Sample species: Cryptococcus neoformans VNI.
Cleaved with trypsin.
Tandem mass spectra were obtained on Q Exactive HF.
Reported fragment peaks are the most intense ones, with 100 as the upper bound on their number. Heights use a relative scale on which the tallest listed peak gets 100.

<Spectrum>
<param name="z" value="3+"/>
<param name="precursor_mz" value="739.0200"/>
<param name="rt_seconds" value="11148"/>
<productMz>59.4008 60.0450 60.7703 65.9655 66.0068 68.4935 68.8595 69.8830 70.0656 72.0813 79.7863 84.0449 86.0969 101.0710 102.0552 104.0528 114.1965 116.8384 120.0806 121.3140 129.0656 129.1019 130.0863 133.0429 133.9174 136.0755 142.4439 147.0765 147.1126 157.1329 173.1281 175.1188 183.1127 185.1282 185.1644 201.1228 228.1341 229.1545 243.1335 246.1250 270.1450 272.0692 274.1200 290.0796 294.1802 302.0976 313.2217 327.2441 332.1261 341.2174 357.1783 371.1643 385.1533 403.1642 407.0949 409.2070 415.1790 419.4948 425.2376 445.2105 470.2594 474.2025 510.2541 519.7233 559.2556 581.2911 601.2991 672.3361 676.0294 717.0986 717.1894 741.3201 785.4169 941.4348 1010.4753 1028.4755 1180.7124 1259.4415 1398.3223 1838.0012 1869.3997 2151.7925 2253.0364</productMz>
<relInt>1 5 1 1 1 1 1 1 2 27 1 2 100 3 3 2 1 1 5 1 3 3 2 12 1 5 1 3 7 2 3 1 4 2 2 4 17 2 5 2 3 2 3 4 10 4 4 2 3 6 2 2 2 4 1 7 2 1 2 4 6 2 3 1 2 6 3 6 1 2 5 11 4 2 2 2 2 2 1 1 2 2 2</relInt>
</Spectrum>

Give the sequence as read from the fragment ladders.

Charge 3+ and m/z 739.0200 put the neutral mass of the precursor at 2214.038 Da.

Stepping through the y ions from the C-terminus, beginning from water plus a proton (19.018):
y1 147.1126: +128.0948 = K
y2 294.1802: +147.0676 = F
y3 409.2070: +115.0268 = D
y4 510.2541: +101.0471 = T
y5 581.2911: +71.0370 = A
y6 741.3201: +160.0290 = C(+57.02)
y8 941.4348: +200.1147 = a gap (could be L/I + S, or T + V, in either order)
y9 1028.4755: +87.0407 = S
Whole peptide (MH+) minus the last y ion: 1186.57 = a gap that this step does not resolve

b series, read from the N-terminus, beginning at a proton (1.007):
b 129.0656: +128.0583 = a gap (could be Q, or A + G, in either order)
b 228.1341: +99.0685 = V
b 341.2174: +113.0833 = L/I
b 470.2594: +129.0420 = E
b 601.2991: +131.0397 = M
b 672.3361: +71.0370 = A
b 785.4169: +113.0808 = L/I

Across the two ladders, b 785.4169 to the complement of y 1028.4755: 402.16 = a gap that this step does not resolve

So far the sequence reads [128.0583 Da]VLEMAL[402.16 Da]S[200.1147 Da]C[+57.0215]ATDFK, with masses in place of the unread parts. I and L are not distinguished.

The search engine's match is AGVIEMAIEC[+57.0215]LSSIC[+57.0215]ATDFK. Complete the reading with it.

AG weighs 128.059, for the gap of 128.0583.
EC[+57.0215]L weighs 402.157, for the gap of 402.16.
SI weighs 200.116, for the gap of 200.1147.
Calculated mass 2214.037 Da; observed 2214.038 Da.

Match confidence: very high
Matched peaks:
mz,ion
60.0450,imm. S
72.0813,imm. V
84.0449,imm. E-H2O
86.0969,imm. L/I
101.0710,a2
102.0552,imm. E
104.0528,imm. M
120.0806,imm. F
129.0656,b2
129.1019,y1-H2O
130.0863,y1-NH3
133.0429,imm. C(cam)
147.1126,y1
157.1329,AI-CO internal
173.1281,LS-CO internal
183.1127,LS-H2O internal
185.1282,AI internal
201.1228,LS internal
228.1341,b3
243.1335,IE internal
246.1250,C[+57.0215]L-CO internal
272.0692,EC[+57.0215]-H2O internal
274.1200,C[+57.0215]L internal
290.0796,EC[+57.0215] internal
294.1802,y2
313.2217,a4
332.1261,EMA internal
341.2174,b4
371.1643,y6^2
385.1533,IEC[+57.0215]-H2O internal
403.1642,IEC[+57.0215] internal
409.2070,y3
445.2105,IEMA internal
470.2594,b5
474.2025,AIEC[+57.0215] internal
510.2541,y4
581.2911,y5
601.2991,b6
672.3361,b7
741.3201,y6
785.4169,b8
941.4348,y8
1028.4755,y9